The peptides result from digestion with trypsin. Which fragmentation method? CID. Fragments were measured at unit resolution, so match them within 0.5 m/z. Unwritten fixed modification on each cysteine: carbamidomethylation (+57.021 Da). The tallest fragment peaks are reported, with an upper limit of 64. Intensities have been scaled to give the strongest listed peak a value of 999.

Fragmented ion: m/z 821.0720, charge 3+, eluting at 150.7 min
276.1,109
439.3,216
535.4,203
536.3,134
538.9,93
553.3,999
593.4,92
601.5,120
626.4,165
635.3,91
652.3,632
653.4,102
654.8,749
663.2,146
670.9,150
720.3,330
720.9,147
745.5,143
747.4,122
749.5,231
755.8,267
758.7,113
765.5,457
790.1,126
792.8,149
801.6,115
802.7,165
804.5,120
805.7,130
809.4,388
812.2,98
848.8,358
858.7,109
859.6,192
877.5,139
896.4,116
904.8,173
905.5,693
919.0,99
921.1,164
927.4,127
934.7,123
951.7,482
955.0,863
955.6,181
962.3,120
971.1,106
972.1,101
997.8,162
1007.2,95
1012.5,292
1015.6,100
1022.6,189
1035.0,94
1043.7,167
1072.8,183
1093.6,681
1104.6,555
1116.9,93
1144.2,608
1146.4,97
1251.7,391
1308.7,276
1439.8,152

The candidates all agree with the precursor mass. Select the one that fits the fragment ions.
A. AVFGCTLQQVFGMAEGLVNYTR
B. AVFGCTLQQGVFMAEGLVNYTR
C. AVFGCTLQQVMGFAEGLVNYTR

A, that is, AVFGCTLQQVFGMAEGLVNYTR. How many b and y ions does each candidate match? 18 for A, 16 for B and 16 for C.

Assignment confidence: 99%
Fragment annotation: [(276.1, "y(2)"), (439.3, "y(3)"), (535.4, "b(5) or y(4)-H2O"), (553.3, "y(4)"), (626.4, "b(11)²⁺"), (652.3, "y(5)"), (653.4, "y(5)+i"), (654.8, "b(12)²⁺"), (720.3, "b(13)²⁺"), (749.5, "b(7)"), (755.8, "b(14)²⁺"), (765.5, "y(6)"), (804.5, "y(7)-H2O"), (848.8, "b(16)²⁺"), (877.5, "b(8)"), (905.5, "b(17)²⁺"), (951.7, "y(8)"), (955.0, "b(18)²⁺"), (1022.6, "y(9)"), (1072.8, "y(19)²⁺"), (1093.6, "b(20)²⁺"), (1104.6, "b(10)"), (1144.2, "b(21)²⁺"), (1146.4, "y(20)²⁺"), (1251.7, "b(11)"), (1308.7, "b(12)"), (1439.8, "b(13) or y(13)-NH3")]